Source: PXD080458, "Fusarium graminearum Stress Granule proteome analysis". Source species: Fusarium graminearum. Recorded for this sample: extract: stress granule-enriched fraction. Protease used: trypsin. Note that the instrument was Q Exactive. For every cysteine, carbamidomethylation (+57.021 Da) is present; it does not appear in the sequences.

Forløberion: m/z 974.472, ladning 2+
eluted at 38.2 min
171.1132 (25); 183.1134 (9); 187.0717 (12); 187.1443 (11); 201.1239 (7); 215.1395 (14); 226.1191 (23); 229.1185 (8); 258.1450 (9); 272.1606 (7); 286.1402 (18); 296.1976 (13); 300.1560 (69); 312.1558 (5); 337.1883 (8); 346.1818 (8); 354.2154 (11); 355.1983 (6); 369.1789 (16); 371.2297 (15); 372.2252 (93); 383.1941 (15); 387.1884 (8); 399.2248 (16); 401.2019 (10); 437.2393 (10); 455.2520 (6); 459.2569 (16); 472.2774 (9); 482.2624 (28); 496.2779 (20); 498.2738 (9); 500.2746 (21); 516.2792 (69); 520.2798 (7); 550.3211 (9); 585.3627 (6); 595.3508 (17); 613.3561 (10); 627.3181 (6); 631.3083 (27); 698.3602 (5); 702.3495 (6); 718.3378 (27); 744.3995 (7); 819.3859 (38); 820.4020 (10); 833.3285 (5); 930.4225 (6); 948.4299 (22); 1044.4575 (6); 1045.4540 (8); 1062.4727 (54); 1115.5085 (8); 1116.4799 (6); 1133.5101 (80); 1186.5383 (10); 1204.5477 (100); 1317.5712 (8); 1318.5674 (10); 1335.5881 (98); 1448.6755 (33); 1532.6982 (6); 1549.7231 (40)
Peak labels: b2 = 171.1132, internal VT-H2O = 183.1134, internal GE = 187.0717, internal TL-CO = 187.1443, internal VT = 201.1239, internal TL = 215.1395, internal PQ = 226.1191, internal EV = 229.1185, y2-NH3 = 258.1450, a3 = 272.1606, internal GEV = 286.1402, b3 = 300.1560, internal TLM = 346.1818, y3-H2O = 354.2154, y3-NH3 = 355.1983, a4 = 371.2297, y3 = 372.2252, internal GEVT = 387.1884, b4 = 399.2248, y4 = 459.2569, a5 = 472.2774, b5-H2O = 482.2624, y5-H2O = 498.2738, b5 = 500.2746, y5 = 516.2792, a6 = 585.3627, b6-H2O = 595.3508, b6 = 613.3561, y6 = 631.3083, y7 = 718.3378, b7 = 744.3995, y8 = 819.3859, y9-H2O = 930.4225, y9 = 948.4299, y10-H2O = 1044.4575, y10-NH3 = 1045.4540, y10 = 1062.4727, y11-H2O = 1115.5085, y11-NH3 = 1116.4799, y11 = 1133.5101, y12-H2O = 1186.5383, y12 = 1204.5477, y13-H2O = 1317.5712, y13-NH3 = 1318.5674, y13 = 1335.5881, y14 = 1448.6755, y15-NH3 = 1532.6982, y15 = 1549.7231
Best hit: LGEVTLMAANETSDGSPQK - 99%
Calculated monoisotopic mass: 1946.9255 Da; Share of listed intensity explained: 88%; Cleavages seen: 15 of 18; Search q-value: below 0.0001; Protein match: ER membrane protein complex subunit 2 (FUG_LOCUS343179, A0A2H3HEY4); Observed mass: 1946.929 Da; Residues the ladder does not order: L1-G2, P17-K19